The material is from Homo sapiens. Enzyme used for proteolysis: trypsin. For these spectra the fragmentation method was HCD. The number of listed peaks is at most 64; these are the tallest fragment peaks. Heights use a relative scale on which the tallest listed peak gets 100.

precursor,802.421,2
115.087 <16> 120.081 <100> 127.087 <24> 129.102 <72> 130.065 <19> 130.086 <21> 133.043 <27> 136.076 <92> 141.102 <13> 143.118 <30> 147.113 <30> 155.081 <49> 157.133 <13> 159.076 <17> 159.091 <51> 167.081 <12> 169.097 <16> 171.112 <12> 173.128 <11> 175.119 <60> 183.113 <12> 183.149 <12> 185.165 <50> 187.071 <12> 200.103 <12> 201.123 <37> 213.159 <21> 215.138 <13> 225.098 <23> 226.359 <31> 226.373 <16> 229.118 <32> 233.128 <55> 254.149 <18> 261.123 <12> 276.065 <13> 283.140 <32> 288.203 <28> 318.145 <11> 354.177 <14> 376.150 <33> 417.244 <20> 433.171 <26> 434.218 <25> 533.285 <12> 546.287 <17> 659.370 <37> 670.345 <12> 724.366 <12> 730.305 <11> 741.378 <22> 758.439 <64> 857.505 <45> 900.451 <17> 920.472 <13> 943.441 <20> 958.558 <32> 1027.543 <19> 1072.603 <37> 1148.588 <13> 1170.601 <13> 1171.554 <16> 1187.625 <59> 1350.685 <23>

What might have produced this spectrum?
VGPYDNTVVLEELR
Assignment confidence: secure

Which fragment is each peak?
m/z 175.12: y1
m/z 288.20: y2
m/z 417.24: y3
m/z 546.29: y4
m/z 659.37: y5
m/z 758.44: y6
m/z 857.51: y7
m/z 958.56: y8
m/z 1072.60: y9
m/z 1187.63: y10
m/z 1350.69: y11
m/z 724.37: y12++
m/z 254.15: b3
m/z 1170.60: y10-NH3
m/z 730.31: b7-NH3
m/z 129.10: a2
m/z 318.15: internal-GPY
m/z 376.15: internal-PYD
m/z 433.17: internal-GPYD
m/z 136.08: imm Y

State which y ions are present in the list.
y1, y2, y3, y4, y5, y6, y7, y8, y9, y10, y11 and y12.

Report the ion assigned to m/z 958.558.
What appears at m/z 958.558 is y8, namely the last 8 residues (TVVLEELR), charge 1+.

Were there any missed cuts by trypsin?
No missed cleavages.

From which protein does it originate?
Collagen alpha-1(XII) chain (COL12A1, Q99715), residues 1135 to 1148.